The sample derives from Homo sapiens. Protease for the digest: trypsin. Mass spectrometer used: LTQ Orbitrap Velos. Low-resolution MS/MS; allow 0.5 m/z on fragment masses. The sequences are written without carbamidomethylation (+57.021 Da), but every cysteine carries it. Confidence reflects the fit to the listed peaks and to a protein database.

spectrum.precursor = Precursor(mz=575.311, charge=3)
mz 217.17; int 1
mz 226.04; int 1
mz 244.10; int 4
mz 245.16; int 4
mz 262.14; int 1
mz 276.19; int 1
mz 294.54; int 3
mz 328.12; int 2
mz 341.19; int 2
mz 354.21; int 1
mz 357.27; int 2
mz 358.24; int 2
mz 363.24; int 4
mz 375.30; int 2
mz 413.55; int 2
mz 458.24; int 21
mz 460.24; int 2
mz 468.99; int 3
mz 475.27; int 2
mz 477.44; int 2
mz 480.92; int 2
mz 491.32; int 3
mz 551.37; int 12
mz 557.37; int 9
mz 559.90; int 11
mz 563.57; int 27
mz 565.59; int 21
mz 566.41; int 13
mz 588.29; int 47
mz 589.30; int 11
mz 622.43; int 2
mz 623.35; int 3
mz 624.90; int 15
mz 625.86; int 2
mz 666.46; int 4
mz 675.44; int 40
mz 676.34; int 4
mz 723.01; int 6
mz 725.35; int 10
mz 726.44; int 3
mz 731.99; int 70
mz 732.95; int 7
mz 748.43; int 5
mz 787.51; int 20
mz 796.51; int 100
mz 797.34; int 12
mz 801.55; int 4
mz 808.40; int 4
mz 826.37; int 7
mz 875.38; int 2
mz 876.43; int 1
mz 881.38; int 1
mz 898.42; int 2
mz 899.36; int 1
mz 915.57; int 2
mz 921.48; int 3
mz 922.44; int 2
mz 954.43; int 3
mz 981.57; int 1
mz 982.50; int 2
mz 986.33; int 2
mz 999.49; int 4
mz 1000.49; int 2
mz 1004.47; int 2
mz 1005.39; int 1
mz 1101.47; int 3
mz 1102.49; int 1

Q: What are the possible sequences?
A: K(+4.03)EITFFQTHPYFR(+6.02) (prob. 99%)

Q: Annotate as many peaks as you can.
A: 796.51 [y(12)²⁺]; 731.99 [y(11)²⁺]; 588.29 [y(4)]; 675.44 [y(10)²⁺]; 458.24 [b(4)-H2O]; 787.51 [y(12)-H2O²⁺]; 624.90 [y(9)²⁺]; 551.37 [y(8)²⁺]; 559.90 [b(9)-H2O²⁺]; 589.30 [y(4) 13C]; 725.35 [y(5)]; 826.37 [y(6)]; 363.24 [y(5)²⁺]; 244.10 [b(2)-H2O]; 808.40 [y(6)-H2O]; 999.49 [b(8)]; 954.43 [y(7)]; 726.44 [y(5) 13C]; 623.35 [b(5)]; 1101.47 [y(8)]; 375.30 [b(3)]; 898.42 [b(7)]; 358.24 [b(3)-NH3]; 1000.49 [b(8) 13C]; 1102.49 [y(8) 13C]; 899.36 [b(7) 13C]